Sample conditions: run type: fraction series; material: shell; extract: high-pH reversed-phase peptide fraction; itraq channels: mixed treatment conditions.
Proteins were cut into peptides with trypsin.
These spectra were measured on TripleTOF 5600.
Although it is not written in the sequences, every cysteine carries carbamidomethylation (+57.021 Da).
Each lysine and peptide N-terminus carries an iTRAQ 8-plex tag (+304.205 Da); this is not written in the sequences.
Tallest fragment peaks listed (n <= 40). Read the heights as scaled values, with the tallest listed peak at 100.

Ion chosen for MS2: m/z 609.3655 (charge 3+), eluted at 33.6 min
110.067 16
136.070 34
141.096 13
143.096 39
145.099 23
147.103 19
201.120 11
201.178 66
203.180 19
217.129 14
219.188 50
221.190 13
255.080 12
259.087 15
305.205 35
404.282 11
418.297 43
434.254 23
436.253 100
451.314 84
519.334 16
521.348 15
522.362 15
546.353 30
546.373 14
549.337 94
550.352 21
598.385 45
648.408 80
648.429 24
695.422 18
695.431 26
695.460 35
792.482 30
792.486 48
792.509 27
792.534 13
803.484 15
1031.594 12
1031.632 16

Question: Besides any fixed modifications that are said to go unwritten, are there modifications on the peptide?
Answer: No, none to report.

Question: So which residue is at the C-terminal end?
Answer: Residue: lysine (K).

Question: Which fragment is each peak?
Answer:
ion	m/z
y1+ +K	451.314
y2+ +F	598.385
y3+ +P	695.431
y4+ +P	792.486
b1+ +M	436.253
b2+ +L	549.337
b3+ +V	648.408
a2+	521.348

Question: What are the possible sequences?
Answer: MLVIGSEPPFK, 99%

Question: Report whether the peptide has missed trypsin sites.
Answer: Missed sites: 0.

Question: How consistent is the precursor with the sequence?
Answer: The m/z should be 609.3617 in theory, so the error is +6.2 ppm.